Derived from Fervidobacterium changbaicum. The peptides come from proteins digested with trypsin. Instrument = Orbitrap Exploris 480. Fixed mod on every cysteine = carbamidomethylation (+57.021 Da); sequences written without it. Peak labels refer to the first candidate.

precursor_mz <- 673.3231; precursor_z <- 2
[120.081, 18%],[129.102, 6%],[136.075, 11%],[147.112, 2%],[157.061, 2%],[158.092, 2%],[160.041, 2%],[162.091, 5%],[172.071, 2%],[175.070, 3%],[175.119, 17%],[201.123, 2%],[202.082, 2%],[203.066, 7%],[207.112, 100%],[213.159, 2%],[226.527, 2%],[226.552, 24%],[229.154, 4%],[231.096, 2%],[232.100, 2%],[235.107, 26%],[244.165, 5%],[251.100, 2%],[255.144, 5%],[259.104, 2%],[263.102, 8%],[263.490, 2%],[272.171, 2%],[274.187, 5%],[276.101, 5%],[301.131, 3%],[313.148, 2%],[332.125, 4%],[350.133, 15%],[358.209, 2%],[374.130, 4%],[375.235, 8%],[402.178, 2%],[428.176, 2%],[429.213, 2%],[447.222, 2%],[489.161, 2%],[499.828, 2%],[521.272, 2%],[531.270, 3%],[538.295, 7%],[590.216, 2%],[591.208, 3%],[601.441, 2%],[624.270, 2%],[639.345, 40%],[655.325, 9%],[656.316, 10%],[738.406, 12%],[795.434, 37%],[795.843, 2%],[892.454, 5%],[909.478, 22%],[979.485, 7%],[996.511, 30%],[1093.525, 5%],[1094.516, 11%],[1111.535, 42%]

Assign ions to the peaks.
y1 (175.119) | y2 (274.187) | y3 (375.235) | y4 (538.295) | y5 (639.345) | y6 (738.406) | y7 (795.434) | y8 (909.478) | y9 (996.511) | y10 (1111.535) | b2 (235.107) | b3 (350.133) | y1-NH3 (158.092) | y3-NH3 (358.209) | y4-NH3 (521.272) | y8-NH3 (892.454) | y9-NH3 (979.485) | y10-H2O (1093.525) | y10-NH3 (1094.516) | b3-H2O (332.125) | b6-H2O (590.216) | b6-NH3 (591.208) | a2 (207.112) | int. NG (172.071) | int. DS-CO (175.070) | int. VT (201.123) | int. SN (202.082) | int. DS (203.066) | int. SNG (259.104) | int. FD (263.102) | int. DSNG (374.130) | imm F (120.081) | imm Y (136.075)

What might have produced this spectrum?
  SFDSNGVTYTVR (very high)

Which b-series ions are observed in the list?
b2 and b3.